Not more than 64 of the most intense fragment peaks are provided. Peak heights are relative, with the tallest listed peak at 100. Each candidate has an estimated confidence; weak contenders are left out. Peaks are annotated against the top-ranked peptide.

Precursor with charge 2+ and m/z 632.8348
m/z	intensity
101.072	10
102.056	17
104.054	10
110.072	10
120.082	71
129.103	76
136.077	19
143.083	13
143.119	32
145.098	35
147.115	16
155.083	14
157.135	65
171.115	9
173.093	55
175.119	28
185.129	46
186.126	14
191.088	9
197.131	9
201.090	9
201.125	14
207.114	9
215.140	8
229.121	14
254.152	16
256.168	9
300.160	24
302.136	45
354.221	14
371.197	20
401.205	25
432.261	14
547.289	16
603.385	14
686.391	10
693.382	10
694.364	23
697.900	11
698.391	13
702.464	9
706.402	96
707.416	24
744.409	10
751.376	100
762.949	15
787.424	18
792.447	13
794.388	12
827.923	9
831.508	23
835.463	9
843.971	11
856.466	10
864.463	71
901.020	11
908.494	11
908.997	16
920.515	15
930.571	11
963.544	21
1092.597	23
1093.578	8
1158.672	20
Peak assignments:
175.12: y1
432.26: y4
547.29: y5
694.36: y6
751.38: y7
864.46: y8
963.54: y9
173.09: b2
302.14: b3
401.21: b4
155.08: b2-H2O
145.10: a2
102.06: immonium E
120.08: immonium F
Peptide call: TAEVLGFDVSAR
Confidence: 99%
Alternatives: nothing close
Modified residues: none; Theoretical neutral mass: 1263.6459 Da; Error: +7.2 ppm; Share of listed intensity explained: 37%; Organism: Acididesulfobacillus acetoxydans; Precursor neutral mass: 1263.655 Da; Order not fixed by the main ion series: T1-A2, V9-A11
Probably mixed in: ALADLPGVNNVEVSLAGKK [z=3] - y1 147.12, b2 185.13, b3 256.17, b4 371.20, y6 603.39, y9 930.57

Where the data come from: Source species: Acididesulfobacillus acetoxydans. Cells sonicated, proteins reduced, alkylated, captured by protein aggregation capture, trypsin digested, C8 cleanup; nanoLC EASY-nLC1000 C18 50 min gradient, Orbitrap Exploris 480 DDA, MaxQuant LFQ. Conditions of this sample: strain: DSM 29876; material: cells; medium: anoxic basal medium with glycerol and yeast extract; time: mid-exponential phase; treatment: nitrate as electron acceptor (20 mM nitrate). The digestion used trypsin. Recorded with HCD fragmentation (instrument: Orbitrap Exploris 480).